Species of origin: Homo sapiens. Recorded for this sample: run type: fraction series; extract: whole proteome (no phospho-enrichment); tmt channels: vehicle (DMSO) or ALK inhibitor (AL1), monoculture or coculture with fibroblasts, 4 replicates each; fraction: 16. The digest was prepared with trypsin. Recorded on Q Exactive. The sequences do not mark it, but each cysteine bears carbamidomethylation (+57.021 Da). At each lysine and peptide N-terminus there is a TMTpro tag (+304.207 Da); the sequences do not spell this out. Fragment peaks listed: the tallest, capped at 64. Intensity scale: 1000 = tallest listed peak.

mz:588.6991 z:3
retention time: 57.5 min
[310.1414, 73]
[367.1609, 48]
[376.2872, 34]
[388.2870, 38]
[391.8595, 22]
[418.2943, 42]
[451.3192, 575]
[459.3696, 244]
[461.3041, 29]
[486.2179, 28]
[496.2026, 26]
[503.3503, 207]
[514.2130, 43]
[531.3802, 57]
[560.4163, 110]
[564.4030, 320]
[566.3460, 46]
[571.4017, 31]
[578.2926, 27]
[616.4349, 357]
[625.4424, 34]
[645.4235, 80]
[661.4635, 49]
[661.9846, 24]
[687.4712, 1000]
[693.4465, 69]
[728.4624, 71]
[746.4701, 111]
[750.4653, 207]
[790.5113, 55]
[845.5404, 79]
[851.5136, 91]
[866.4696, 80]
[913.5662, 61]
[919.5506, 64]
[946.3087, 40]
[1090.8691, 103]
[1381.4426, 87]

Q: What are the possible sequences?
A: VVLAPETGELK (prob. 99%)

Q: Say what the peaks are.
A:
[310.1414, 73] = n/a
[367.1609, 48] = n/a
[376.2872, 34] = a1
[388.2870, 38] = n/a
[391.8595, 22] = n/a
[418.2943, 42] = n/a
[451.3192, 575] = y1
[459.3696, 244] = n/a
[461.3041, 29] = n/a
[486.2179, 28] = n/a
[496.2026, 26] = n/a
[503.3503, 207] = b2
[514.2130, 43] = int PETGE
[531.3802, 57] = n/a
[560.4163, 110] = n/a
[564.4030, 320] = y2
[566.3460, 46] = n/a
[571.4017, 31] = n/a
[578.2926, 27] = n/a
[616.4349, 357] = b3
[625.4424, 34] = n/a
[645.4235, 80] = n/a
[661.4635, 49] = n/a
[661.9846, 24] = n/a
[687.4712, 1000] = b4
[693.4465, 69] = y3
[728.4624, 71] = n/a
[746.4701, 111] = n/a
[750.4653, 207] = y4
[790.5113, 55] = n/a
[845.5404, 79] = n/a
[851.5136, 91] = y5
[866.4696, 80] = n/a
[913.5662, 61] = b6
[919.5506, 64] = n/a
[946.3087, 40] = n/a
[1090.8691, 103] = n/a
[1381.4426, 87] = n/a